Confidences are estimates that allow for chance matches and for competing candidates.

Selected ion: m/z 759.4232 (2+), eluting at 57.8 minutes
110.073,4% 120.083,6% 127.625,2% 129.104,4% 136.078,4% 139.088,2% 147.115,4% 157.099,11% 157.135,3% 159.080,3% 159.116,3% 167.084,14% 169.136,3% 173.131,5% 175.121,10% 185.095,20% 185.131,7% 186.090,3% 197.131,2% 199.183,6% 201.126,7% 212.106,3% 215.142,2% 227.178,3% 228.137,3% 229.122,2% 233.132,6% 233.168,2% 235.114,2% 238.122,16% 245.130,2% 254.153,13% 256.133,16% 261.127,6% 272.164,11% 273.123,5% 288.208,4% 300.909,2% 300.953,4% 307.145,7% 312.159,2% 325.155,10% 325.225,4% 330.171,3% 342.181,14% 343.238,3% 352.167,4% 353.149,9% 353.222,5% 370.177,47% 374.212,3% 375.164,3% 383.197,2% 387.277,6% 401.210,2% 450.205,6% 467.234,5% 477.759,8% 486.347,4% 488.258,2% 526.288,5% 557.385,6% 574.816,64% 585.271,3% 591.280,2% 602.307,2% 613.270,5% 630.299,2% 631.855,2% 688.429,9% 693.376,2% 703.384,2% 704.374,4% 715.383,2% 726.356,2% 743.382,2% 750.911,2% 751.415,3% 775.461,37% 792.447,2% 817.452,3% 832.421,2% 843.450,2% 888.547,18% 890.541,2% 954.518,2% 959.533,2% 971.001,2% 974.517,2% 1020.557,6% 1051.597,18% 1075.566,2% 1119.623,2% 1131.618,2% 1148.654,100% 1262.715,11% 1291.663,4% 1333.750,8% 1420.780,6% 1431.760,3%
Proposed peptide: PSANPYLSMAVVLR
Certainty: near certain
Other possibilities: none close
PTMs: none | Formula: C68H112N18O19S | Monoisotopic mass: 1516.8072 Da | Error: +16.2 ppm | Cleavages seen: 13 of 13 | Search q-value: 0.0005 | Taxon: Brochothrix thermosphacta | Measured neutral mass: 1516.832 Da | Termini: one end was not made by the enzyme
Peaks accounted for:
136.08  immonium Y
157.10  a2
159.08  int SA
167.08  b2-H2O
173.13  int LS-CO
175.12  y1
185.10  b2
186.09  int AN
201.13  int LS
212.11  int NP
228.14  a3
233.13  int PY-CO
238.12  b3-H2O
256.13  b3
261.13  int PY
273.12  int SAN
288.21  y2
342.18  a4
352.17  b4-H2O
353.15  b4-NH3
370.18  b4
374.21  int PYL
387.28  y3
450.21  b5-NH3
467.23  b5
486.35  y4
488.26  int NPYL
557.39  y5
613.27  b6-NH3
630.30  b6
631.86  y11(2+)
688.43  y6
715.38  a7
726.36  b7-NH3
743.38  b7
750.91  parent-NH3(2+)
751.42  parent-NH3(2+) M+1
775.46  y7
888.55  y8
1262.72  y11
1333.75  y12
1420.78  y13

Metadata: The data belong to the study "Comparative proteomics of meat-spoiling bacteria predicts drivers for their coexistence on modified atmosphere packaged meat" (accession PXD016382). Recorded for this sample: material: bacterial cells; medium: meat simulation medium; time: exponential growth phase. The digest was prepared with trypsin. Fragmentation was carried out by HCD, with Q Exactive HF-X as the instrument.